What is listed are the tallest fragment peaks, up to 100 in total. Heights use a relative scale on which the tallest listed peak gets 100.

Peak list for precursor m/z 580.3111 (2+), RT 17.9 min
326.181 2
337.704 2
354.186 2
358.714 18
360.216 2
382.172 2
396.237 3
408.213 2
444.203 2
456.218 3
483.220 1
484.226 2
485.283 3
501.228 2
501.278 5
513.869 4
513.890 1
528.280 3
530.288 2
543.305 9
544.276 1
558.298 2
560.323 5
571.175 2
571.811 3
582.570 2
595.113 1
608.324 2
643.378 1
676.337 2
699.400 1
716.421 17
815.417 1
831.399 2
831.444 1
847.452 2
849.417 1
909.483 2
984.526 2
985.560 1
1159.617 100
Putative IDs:
- TGGLDGVAGTRR | fairly high
Molecular formula: C46H82N18O17 | Monoisotopic mass: 1158.6105 Da | Error: -2.5 ppm | Share of listed intensity explained: 73% | Bond coverage: 5 of 11 | Precursor neutral mass: 1158.608 Da | Order not fixed by the main ion series: T1-G2, G3-L4, A8-R12
Peaks accounted for:
358.714  y7^2+
444.203  b5
483.220  b6-18
501.228  b6
501.278  y10^2+
543.305  y5-17
560.323  y5
699.400  y7-17
716.421  y7
831.444  y8
984.526  y10-17
1159.617  p

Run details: Biological source: Caulobacter vibrioides NA1000. Sample details: strain: NA1000; material: whole cells. Digestion of the proteins employed trypsin. Recorded on timsTOF Pro.